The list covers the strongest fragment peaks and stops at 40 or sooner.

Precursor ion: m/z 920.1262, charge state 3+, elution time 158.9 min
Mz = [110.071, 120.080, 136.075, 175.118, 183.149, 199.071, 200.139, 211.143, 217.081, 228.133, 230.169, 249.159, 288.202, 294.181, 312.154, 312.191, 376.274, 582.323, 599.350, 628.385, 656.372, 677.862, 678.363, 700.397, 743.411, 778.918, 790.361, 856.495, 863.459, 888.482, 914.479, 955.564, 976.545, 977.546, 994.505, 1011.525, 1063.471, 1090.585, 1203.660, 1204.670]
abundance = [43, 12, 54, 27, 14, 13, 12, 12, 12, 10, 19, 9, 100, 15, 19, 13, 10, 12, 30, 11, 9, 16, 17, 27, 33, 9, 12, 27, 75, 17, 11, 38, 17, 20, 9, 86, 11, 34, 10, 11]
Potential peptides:
* ESIPLTFSEDC(+57.02)LYLNIYTPVDLR	90%
Chemical formula: C125H192N28O40S; Theoretical neutral mass: 2757.3571 Da; Mass error: -0.1 ppm; Share of listed intensity explained: 59%; Backbone bonds with an ion: 9 of 22; Neutral mass: 2757.357 Da
Fragment assignments: 120.080: immonium F, 136.075: immonium Y, 175.118: y1, 183.149: int IP-CO, 199.071: b2-H2O, 200.139: int LN-CO, 211.143: int IP, 217.081: b2, 228.133: int LN, 288.202: y2, 294.181: int PLT-H2O, 312.154: b3-H2O, 312.191: int PLT, 582.323: y5-NH3, 599.350: y5, 700.397: y6, 863.459: y7, 976.545: y8, 977.546: y8+i, 1090.585: y9, 1203.660: y10, 1204.670: y10+i

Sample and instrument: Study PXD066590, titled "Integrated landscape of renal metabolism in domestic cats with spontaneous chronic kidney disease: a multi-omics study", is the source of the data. Organism of origin: Felis catus. The protein sample was treated with trypsin for digestion. What were the spectra measured on? Orbitrap Fusion Lumos.